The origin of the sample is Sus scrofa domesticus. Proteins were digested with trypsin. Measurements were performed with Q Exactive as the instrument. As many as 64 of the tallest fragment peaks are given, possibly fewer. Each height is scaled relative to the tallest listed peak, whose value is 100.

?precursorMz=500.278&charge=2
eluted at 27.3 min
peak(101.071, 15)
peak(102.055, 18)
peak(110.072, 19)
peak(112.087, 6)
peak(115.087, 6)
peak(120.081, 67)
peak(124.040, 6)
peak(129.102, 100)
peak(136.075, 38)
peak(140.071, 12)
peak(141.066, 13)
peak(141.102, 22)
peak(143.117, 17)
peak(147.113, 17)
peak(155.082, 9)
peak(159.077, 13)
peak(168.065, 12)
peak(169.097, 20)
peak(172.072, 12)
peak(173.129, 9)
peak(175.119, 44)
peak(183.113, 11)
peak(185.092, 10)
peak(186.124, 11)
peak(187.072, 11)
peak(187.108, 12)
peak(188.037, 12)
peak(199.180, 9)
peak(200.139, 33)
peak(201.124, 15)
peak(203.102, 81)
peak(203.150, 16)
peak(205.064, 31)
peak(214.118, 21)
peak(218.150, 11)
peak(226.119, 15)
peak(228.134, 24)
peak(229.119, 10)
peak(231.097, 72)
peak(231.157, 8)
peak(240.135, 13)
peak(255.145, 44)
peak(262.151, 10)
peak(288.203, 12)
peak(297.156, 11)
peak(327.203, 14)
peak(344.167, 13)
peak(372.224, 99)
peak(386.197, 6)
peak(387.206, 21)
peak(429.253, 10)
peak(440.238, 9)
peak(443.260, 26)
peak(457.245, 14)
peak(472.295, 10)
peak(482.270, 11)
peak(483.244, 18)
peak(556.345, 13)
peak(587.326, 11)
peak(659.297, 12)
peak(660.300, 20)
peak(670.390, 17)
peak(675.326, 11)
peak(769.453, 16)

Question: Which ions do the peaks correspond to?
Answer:
147.113  y1+
218.150  y2+
372.224  y4+
443.260  y5+
556.345  y6+
670.390  y7+
769.453  y8+
231.097  b2+
129.102  y1-H2O+
200.139  y2-H2O+
201.124  y2-NH3+
203.102  a2+
226.119  internal-APG
297.156  internal-APGA
327.203  internal-VNI
102.055  imm(E)

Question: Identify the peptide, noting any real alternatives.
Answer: TEVNIAPGAK
Confidence: very high, 99%
Other contenders: none close

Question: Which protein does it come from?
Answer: Inter-alpha-trypsin inhibitor heavy chain H2 (ITIH2, O02668), residues 156 to 165 (not unique: other genes encoding it, 6).